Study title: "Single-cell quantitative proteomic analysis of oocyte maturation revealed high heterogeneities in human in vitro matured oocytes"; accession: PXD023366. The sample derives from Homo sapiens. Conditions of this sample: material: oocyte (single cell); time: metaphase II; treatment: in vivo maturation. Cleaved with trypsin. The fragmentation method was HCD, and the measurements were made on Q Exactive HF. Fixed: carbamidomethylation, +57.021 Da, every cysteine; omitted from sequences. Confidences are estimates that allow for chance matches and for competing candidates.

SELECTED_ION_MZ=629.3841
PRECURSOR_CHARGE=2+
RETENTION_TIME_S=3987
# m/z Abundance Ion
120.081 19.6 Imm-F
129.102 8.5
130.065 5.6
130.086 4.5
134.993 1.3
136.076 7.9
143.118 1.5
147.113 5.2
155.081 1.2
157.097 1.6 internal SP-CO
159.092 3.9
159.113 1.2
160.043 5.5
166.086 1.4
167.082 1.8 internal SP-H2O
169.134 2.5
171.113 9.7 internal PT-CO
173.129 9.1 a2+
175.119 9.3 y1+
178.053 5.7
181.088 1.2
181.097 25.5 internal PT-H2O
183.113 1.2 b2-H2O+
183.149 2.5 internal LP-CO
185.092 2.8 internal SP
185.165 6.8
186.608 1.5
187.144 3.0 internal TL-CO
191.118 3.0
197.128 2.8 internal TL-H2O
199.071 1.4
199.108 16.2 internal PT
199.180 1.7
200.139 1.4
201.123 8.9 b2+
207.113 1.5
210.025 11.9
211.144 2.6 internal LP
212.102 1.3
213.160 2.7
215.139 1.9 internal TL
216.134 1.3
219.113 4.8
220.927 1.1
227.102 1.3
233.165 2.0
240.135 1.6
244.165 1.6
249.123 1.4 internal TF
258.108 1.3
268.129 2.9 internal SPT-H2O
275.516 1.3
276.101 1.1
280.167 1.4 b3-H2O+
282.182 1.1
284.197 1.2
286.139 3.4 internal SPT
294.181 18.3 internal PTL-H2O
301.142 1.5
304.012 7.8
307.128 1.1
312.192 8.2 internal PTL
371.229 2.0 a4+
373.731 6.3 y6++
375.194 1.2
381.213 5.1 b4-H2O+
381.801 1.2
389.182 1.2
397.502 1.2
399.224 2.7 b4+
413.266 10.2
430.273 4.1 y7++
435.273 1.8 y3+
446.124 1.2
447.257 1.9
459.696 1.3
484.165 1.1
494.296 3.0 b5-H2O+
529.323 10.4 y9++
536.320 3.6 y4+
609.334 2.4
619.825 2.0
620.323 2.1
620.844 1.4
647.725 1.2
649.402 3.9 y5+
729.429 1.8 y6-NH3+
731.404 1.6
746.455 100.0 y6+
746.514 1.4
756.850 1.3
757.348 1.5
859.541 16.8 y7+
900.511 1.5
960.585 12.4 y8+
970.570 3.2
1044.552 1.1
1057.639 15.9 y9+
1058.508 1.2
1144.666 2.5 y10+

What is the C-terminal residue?
Arginine, symbol R.

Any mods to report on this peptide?
No reportable modification.

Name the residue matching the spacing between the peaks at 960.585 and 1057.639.
That is a gap of 97.054, so it matches proline (P) (residue mass 97.053).

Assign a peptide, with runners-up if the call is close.
ISPTLPITFLR 99%